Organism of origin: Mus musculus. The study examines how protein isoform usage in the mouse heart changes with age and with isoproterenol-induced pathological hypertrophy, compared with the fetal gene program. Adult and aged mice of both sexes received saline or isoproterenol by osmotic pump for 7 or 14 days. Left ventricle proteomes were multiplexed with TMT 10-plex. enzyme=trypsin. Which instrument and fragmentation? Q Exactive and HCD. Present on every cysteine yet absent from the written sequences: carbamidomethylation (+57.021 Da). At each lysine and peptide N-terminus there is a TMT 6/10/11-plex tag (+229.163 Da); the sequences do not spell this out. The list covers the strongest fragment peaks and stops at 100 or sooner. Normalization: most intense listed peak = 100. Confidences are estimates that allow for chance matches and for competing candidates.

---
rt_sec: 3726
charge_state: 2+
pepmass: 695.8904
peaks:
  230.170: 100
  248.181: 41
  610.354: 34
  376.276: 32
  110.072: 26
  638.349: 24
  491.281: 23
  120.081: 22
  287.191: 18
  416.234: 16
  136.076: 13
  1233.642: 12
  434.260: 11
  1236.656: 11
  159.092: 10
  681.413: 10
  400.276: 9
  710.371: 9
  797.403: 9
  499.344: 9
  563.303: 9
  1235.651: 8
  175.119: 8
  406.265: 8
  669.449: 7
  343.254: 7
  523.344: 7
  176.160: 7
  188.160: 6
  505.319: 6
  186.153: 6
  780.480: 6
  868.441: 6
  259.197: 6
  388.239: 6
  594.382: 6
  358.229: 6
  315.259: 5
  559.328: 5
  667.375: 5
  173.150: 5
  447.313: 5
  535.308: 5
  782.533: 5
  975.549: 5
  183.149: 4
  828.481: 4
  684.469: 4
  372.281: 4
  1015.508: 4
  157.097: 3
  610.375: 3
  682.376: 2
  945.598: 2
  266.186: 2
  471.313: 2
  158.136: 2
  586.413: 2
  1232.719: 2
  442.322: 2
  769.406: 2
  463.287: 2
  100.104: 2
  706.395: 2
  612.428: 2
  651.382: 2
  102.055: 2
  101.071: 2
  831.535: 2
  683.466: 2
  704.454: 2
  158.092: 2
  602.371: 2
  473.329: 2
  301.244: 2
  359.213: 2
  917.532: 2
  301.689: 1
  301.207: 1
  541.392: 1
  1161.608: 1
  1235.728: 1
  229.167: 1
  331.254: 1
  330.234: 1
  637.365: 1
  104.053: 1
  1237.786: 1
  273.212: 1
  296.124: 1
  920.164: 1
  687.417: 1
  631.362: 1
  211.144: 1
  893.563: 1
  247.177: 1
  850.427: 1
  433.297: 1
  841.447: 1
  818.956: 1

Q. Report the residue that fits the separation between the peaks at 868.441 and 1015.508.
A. The distance between the peaks is 147.067, which fits the residue mass of phenylalanine (F), 147.068.

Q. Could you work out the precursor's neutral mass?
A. That works out to 1389.766 Da: (m/z − 1.00728) × 2.

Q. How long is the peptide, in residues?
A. It has 8 residues.

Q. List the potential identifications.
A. GEFFSAFK, very strong, 99%

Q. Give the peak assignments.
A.
cleaved tag	230.170
y1+	376.276
immonium F	120.081
b1+	287.191
b2+	416.234
y4+	681.413
b4+	710.371
b5+	797.403
b3+	563.303
y2+	523.344
b6+	868.441
a1+	259.197
a2+	388.239
y3+	594.382
a3+	535.308
y6+	975.549
y5+	828.481
b7+	1015.508
a4+	682.376
a5+	769.406
immonium E	102.055
b6-H2O+	850.427
Apparently also in the isolation window: GLVLGIYAK/2 at m/z 696.46, with b2+ 400.276, y2+ 447.313, b3+ 499.344, y3+ 610.375, b4+ 612.428, b5+ 669.449, y5+ 780.480, b6+ 782.533, y6+ 893.563, b7+ 945.598